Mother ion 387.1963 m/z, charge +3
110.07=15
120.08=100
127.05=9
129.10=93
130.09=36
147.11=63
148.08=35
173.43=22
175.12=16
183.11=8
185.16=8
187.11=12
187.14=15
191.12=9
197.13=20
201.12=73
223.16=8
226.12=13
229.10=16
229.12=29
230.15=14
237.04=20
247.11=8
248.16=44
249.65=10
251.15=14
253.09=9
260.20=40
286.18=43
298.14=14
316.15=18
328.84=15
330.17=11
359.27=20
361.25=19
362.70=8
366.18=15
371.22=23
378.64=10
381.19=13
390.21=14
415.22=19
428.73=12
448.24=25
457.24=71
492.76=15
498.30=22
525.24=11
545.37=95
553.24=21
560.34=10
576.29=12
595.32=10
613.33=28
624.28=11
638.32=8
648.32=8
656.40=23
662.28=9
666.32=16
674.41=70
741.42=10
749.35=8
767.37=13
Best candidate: (fo)-FAGDKDHLTK, 85%; else anything else, 15%
PTMs: formylation on the N-terminus | Theoretical neutral mass: 1158.5669 Da | Precursor mass error: +0.1 ppm | Matched intensity: 50% | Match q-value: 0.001 | Source protein: Protein S100-A10 (S100a10, P08207) | Protein positions: 19-28 | Taxon: Mus musculus | Precursor neutral mass: 1158.567 Da | Stretches of unproven order: none
Peak annotations:
110.07=15 H immonium
120.08=100 F immonium
127.05=9 ?
129.10=93 y1-H2O
130.09=36 y1-NH3
147.11=63 y1
148.08=35 a1
173.43=22 ?
175.12=16 ?
183.11=8 ?
185.16=8 ?
187.11=12 ?
187.14=15 ?
191.12=9 ?
197.13=20 ?
201.12=73 ?
223.16=8 HL-CO internal
226.12=13 ?
229.10=16 b2-H2O
229.12=29 ?
230.15=14 y2-H2O
237.04=20 ?
247.11=8 b2
248.16=44 y2
249.65=10 y4 2+
251.15=14 HL internal
253.09=9 DH internal
260.20=40 ?
286.18=43 ?
298.14=14 ?
316.15=18 ?
328.84=15 y9 3+
330.17=11 ?
359.27=20 ?
361.25=19 y3
362.70=8 y6-NH3 2+
366.18=15 DHL internal
371.22=23 y6 2+
378.64=10 ?
381.19=13 parent-H2O 3+
390.21=14 ?
415.22=19 ?
428.73=12 y7 2+
448.24=25 y8-H2O 2+
457.24=71 y8 2+
492.76=15 y9 2+
498.30=22 y4
525.24=11 ?
545.37=95 ?
553.24=21 ?
560.34=10 ?
576.29=12 ?
595.32=10 y5-H2O
613.33=28 y5
624.28=11 ?
638.32=8 ?
648.32=8 ?
656.40=23 ?
662.28=9 b6
666.32=16 ?
674.41=70 ?
741.42=10 y6
749.35=8 ?
767.37=13 ?

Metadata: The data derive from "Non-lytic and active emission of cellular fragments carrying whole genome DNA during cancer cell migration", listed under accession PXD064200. Taxon: Mus musculus. Digestion enzyme: trypsin. Mass spectrometer used: Orbitrap Fusion.